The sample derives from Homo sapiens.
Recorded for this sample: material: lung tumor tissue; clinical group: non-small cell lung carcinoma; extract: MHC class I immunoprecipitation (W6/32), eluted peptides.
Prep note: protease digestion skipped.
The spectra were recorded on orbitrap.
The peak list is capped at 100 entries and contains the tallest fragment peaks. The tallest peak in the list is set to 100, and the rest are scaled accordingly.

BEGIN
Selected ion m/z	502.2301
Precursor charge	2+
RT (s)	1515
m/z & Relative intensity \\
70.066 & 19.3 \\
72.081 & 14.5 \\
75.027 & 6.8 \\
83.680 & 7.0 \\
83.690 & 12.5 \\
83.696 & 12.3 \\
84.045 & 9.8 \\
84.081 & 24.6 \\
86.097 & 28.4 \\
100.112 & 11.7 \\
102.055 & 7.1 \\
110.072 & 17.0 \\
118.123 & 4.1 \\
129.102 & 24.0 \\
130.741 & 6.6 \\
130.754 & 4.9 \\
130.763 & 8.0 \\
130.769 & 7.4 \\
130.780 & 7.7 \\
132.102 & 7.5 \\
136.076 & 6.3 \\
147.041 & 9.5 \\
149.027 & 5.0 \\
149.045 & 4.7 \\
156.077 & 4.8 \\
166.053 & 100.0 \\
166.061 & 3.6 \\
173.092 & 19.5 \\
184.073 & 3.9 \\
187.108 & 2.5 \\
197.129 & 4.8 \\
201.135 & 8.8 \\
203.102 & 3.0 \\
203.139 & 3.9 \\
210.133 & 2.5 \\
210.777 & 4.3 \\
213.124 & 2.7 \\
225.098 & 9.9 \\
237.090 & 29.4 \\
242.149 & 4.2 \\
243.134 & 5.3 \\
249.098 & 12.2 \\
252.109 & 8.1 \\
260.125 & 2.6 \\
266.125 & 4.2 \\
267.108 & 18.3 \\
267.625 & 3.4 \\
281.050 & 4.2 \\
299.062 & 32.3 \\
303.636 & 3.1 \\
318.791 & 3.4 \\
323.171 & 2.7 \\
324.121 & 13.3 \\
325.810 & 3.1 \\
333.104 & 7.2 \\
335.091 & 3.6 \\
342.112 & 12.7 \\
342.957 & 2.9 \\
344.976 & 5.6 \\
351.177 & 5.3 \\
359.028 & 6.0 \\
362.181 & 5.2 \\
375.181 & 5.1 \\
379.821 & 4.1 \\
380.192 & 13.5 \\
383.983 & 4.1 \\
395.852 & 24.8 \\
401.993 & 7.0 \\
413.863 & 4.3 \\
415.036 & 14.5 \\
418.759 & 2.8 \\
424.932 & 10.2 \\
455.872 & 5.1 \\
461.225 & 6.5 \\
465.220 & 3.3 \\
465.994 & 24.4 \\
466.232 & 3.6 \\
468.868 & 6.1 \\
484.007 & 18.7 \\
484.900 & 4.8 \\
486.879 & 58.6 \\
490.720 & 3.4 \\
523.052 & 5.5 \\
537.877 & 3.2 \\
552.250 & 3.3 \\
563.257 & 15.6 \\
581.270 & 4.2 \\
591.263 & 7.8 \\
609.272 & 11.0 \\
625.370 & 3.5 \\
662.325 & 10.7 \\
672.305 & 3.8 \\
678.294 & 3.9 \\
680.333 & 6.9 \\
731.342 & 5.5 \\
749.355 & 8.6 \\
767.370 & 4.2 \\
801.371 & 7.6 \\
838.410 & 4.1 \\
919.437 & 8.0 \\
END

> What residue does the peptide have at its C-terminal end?
Methionine, i.e. M.

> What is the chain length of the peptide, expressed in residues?
9 residues in total.

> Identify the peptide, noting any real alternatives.
EHINSVSAM[Oxidation]
How sure: very high, 99%

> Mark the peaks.
immonium V = 72.081; immonium E-H2O = 84.045; immonium L/I = 86.097; a1 = 102.055; immonium H = 110.072; y1 = 166.053; y2-CH4SO = 173.092; y2 = 237.090; b2-H2O = 249.098; y3-CH4SO = 260.125; b2 = 267.108; y3 = 324.121; b3-H2O = 362.181; b7-H2O++ = 375.181; b3 = 380.192; b5-H2O = 563.257; b5 = 581.270; b6-H2O = 662.325; b6 = 680.333; b7-H2O = 749.355; b7 = 767.370; b8 = 838.410

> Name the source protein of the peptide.
Cytoplasmic dynein 1 heavy chain 1 (DYNC1H1, Q14204), residues 1499 to 1507.